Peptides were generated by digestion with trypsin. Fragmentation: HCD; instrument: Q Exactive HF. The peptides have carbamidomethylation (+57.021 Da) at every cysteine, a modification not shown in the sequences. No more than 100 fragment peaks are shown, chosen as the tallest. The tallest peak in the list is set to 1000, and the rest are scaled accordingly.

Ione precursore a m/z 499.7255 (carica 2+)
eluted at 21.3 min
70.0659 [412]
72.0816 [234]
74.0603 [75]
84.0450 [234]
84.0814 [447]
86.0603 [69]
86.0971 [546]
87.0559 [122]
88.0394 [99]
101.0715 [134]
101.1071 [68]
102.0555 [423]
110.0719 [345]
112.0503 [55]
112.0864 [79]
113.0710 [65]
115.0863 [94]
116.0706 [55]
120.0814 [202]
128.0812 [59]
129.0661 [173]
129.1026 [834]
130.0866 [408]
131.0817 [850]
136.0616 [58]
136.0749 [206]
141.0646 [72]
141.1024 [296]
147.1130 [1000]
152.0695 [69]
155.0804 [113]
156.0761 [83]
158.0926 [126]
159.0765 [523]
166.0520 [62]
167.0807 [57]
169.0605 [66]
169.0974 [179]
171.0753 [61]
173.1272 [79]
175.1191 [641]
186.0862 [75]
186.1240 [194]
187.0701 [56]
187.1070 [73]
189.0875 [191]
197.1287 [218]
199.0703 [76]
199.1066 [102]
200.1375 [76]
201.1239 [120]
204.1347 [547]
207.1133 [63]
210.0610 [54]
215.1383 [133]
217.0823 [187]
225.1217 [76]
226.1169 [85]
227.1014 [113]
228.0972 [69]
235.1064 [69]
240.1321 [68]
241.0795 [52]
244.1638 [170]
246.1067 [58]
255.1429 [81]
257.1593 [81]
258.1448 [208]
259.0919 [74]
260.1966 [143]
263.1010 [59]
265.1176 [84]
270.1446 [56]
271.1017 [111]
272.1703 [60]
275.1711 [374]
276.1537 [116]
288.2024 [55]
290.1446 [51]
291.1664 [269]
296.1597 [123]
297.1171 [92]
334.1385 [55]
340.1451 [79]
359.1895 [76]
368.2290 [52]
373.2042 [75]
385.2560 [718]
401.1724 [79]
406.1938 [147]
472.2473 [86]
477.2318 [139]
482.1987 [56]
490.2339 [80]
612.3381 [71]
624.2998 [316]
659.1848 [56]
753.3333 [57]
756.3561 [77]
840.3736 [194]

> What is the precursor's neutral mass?
With 1.00728 as the proton mass, (m/z − 1.00728) × 2 = 997.436 Da.

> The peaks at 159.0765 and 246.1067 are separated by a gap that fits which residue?
A difference of 87.0302 is observed; it matches serine (S), residue mass 87.0320.

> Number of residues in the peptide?
10 amino acid residues.

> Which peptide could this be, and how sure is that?
SASEFADSGK
Certainty: firm, 99%

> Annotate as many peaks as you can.
147.11 -> y1 | 131.08 -> a2 | 129.10 -> y1-H2O | 204.13 -> y2 | 159.08 -> b2 | 84.08 -> K-NH3 immonium | 102.06 -> E immonium | 130.09 -> y1-NH3 | 624.30 -> y6 | 291.17 -> y3 | 84.05 -> E-H2O immonium | 120.08 -> F immonium | 840.37 -> y8 | 186.12 -> y2-H2O | 406.19 -> y4 | 477.23 -> y5 | 88.04 -> D immonium | 187.11 -> y2-NH3 | 141.06 -> b2-H2O | 228.10 -> b3-H2O | 101.11 -> K immonium | 246.11 -> b3 | 334.14 -> int. FAD

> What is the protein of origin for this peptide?
Multidrug resistance protein pgp-1 (pgp-1, P34712, Caenorhabditis elegans), residues 927 to 936.

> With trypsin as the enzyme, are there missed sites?
No missed sites.